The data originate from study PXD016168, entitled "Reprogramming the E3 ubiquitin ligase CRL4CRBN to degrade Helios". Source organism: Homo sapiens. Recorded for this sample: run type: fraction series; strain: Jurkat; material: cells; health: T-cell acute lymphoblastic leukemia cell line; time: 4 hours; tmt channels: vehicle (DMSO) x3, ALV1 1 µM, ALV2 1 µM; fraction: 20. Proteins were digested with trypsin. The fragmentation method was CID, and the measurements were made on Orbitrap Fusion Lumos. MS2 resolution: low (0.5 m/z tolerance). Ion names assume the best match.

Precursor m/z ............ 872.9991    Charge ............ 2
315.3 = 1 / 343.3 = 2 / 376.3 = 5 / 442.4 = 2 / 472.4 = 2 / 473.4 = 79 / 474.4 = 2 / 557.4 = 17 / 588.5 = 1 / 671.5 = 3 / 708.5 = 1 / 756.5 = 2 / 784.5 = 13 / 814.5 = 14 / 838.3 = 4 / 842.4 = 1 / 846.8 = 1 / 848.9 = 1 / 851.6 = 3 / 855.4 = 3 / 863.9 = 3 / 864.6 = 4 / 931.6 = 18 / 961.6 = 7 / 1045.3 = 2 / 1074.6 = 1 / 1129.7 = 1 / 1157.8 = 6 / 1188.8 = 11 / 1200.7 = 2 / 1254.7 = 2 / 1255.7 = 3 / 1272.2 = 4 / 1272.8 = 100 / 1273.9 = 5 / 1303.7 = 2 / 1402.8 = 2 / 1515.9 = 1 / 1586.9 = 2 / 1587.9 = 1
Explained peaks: 343.3 is b1 | 376.3 is y1 | 442.4 is b2 | 473.4 is y2 | 474.4 is y2 isotope | 557.4 is b3 | 588.5 is y3 | 671.5 is b4 | 784.5 is b5 | 814.5 is y5 | 931.6 is b6 | 961.6 is y6 | 1157.8 is b8 | 1188.8 is y8 | 1254.7 is b9-H2O | 1255.7 is b9-NH3 | 1272.8 is b9 | 1273.9 is b9 isotope
Proposed sequence: [+229.1629]-LVDNIFPEDPK[+229.1629]
Est. probability: 99%
Close rivals: none close
Modified residues: a TMT 6/10/11-plex tag on the N-terminus and a TMT 6/10/11-plex tag on K11; Elemental formula: C75[13C]8H131N15[15N]2O23; Explained intensity: 87%; Bond coverage: 9 of 10; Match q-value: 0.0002; Source protein: Protein EFR3 homolog A (EFR3A, Q14156); Protein positions: 19-29; Measured neutral mass: 1743.984 Da